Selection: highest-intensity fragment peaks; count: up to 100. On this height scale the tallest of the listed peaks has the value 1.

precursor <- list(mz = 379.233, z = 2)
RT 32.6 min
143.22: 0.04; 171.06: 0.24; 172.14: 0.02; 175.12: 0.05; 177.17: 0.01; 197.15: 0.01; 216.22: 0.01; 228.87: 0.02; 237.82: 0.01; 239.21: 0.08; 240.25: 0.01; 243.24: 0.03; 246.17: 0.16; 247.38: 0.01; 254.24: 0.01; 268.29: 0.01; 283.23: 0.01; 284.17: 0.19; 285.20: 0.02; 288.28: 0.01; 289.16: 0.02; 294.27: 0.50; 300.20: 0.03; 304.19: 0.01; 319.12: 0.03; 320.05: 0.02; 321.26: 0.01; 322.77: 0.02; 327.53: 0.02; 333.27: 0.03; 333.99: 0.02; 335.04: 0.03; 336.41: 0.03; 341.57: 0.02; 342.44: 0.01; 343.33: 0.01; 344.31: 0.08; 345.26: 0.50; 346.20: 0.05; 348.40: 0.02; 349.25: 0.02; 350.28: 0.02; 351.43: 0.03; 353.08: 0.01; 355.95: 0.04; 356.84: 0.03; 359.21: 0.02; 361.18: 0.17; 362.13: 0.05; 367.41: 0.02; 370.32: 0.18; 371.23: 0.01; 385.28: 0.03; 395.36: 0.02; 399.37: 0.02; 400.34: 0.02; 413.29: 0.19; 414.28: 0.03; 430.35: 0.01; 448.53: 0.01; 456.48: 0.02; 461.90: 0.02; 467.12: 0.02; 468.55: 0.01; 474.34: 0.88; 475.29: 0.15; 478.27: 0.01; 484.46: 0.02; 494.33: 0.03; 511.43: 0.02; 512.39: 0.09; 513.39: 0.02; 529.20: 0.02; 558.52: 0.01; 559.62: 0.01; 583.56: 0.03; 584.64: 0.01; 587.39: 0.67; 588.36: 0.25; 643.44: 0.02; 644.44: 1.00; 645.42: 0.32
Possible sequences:
- IGLEVAR [confident]
Calculated mass: 756.4494 Da; Intensity explained: 80%; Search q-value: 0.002; Order not shown by the fragments: none
Ion assignments:
175.12  y1
246.17  y2
345.26  y3
474.34  y4
587.39  y5
294.27  y5^2
644.44  y6
171.06  b2
284.17  b3
413.29  b4
512.39  b5
395.36  b4-H2O
494.33  b5-H2O
143.22  a2
385.28  a4
370.32  prec-H2O^2
414.28  b4 iso1
475.29  y4 iso1
513.39  b5 iso1
588.36  y5 iso1
645.42  y6 iso1

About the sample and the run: Sample: Granulicella sp. The sample: strain: WH15; genome: CP042596; material: cells (cytosolic protein extract); time: day 4 of growth; medium: PSYL5 medium. The proteins were cleaved with trypsin. Tandem mass spectra were obtained on LTQ Orbitrap Velos by means of CID fragmentation. Fragment masses are of low resolution, good to about 0.5 m/z.